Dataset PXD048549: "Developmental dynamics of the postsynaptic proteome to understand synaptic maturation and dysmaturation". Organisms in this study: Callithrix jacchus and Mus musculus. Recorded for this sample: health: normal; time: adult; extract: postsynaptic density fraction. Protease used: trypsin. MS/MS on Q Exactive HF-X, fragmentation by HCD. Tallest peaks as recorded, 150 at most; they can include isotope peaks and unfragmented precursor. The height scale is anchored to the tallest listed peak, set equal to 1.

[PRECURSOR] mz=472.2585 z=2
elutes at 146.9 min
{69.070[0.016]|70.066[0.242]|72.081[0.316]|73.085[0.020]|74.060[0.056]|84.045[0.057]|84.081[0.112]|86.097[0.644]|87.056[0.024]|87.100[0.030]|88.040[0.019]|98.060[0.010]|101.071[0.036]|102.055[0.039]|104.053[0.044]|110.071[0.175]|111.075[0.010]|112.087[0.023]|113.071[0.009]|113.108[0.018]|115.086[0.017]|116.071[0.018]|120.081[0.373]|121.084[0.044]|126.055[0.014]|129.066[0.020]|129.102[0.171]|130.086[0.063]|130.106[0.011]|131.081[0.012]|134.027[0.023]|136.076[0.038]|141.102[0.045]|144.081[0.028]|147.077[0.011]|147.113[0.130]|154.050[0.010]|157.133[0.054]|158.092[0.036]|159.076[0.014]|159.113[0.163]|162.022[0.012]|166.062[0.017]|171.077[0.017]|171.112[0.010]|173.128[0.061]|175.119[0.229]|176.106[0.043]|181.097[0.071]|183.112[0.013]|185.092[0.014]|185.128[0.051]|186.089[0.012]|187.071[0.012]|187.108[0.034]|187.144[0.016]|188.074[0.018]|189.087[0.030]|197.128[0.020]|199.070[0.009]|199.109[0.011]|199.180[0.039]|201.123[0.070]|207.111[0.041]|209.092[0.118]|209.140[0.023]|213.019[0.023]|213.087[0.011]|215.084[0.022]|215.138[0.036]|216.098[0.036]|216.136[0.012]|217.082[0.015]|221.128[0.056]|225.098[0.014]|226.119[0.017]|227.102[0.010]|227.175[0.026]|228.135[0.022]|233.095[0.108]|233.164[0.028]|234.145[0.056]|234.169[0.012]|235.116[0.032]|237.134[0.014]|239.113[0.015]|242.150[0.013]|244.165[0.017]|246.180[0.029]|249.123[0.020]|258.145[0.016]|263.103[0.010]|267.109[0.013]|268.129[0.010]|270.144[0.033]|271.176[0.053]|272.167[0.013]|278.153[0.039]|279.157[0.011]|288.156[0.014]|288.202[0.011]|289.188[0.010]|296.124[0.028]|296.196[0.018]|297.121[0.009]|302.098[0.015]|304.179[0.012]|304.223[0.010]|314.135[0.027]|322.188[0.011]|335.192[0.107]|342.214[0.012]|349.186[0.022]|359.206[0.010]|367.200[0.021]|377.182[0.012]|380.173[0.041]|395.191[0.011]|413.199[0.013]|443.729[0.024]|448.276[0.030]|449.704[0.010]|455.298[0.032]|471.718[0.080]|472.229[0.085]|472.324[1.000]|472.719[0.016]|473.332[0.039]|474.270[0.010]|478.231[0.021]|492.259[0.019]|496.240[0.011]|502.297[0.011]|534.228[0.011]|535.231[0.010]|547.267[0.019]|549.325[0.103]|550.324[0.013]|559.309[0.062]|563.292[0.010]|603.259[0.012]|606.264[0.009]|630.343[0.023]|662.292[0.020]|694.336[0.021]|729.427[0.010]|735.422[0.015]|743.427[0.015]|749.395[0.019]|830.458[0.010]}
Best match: [Gln->pyro-Glu]-QPSVTITSK [confident]
Modified residues: cyclisation to pyroglutamate on the N-terminus
Elemental formula: C41H70N10O15
Precursor mass error: +0.2 ppm
Backbone bonds with an ion: 7 of 8
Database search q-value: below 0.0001
Source protein: Neurofilament medium polypeptide (NEFM, A0A8I3WVA2)
Protein positions: 497-505
Order not fixed by the main ion series: Q1-P2
Peak identities:
86.10 Imm-L/I
72.08 Imm-V
70.07 Imm-P
129.10 y1-H2O
147.11 y1
209.09 b2
84.08 Imm-K-NH3
335.19 y3
549.33 y5
181.10 a2
130.09 y1-NH3
84.05 a1
74.06 Imm-T
234.15 y2
101.07 Imm-Q
270.14 int SVT-H2O
448.28 y4
87.10 Imm-L/I M+1
296.12 b3
478.23 b5-H2O
73.09 Imm-V M+1
735.42 y7
288.16 int SVT
550.32 y5 M+1
377.18 b4-H2O
216.14 y2-H2O
496.24 b5
395.19 b4
130.11 y1-H2O M+1
268.13 a3
359.21 y7-H2O++